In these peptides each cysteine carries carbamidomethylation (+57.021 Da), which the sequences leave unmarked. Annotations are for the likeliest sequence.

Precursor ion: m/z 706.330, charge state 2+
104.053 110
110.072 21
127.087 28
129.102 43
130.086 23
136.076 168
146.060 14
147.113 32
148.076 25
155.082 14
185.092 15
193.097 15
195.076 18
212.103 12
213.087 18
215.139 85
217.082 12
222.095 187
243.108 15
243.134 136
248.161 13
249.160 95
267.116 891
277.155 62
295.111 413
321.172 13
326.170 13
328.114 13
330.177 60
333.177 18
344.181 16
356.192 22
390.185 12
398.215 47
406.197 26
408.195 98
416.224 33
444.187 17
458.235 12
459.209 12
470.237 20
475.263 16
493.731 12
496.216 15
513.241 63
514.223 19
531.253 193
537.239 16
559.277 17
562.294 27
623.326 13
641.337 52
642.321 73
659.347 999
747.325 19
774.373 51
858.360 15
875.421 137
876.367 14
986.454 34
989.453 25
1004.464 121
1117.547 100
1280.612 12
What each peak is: {"y1": 147.113, "y4": 475.263, "y5": 562.294, "y6": 659.347, "y6++": 330.177, "y7": 774.373, "y8": 875.421, "y9": 1004.464, "y10": 1117.547, "y10++": 559.277, "y11": 1280.612, "b2": 295.111, "b3": 408.195, "b4": 537.239, "y1-H2O": 129.102, "y1-NH3": 130.086, "y4-NH3": 458.235, "y6-H2O": 641.337, "y6-NH3": 642.321, "y6-H2O++": 321.172, "y9-H2O": 986.454, "y9-H2O++": 493.731, "b3-H2O": 390.185, "a2": 267.116, "int(PS)": 185.092, "int(DP)": 213.087, "int(LE-CO)": 215.139, "int(TD)": 217.082, "int(LE)": 243.134, "int(YL-CO)": 249.160, "int(YL)": 277.155, "int(LET-H2O)": 326.170, "int(LET)": 344.181, "int(PSGR)": 398.215, "int(YLE)": 406.197, "int(LETD)": 459.209, "int(PSGRD)": 513.241, "Imm-M": 104.053, "Imm-Y": 136.076}
Leading candidate: MYLETDPSGRDK (99%)
PTMs: none; Formula: C59H94N16O22S; Bonds covered: 9 of 11; From protein: Scinderin (Scin, Q60604); Location: 676-687; Protein's organism: Mus musculus

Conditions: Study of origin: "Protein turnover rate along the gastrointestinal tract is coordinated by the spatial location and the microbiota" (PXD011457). Organism: Mus musculus. Recorded for this sample: fraction: SAX fraction pH 11. The protease here was trypsin. Fragmentation type: HCD.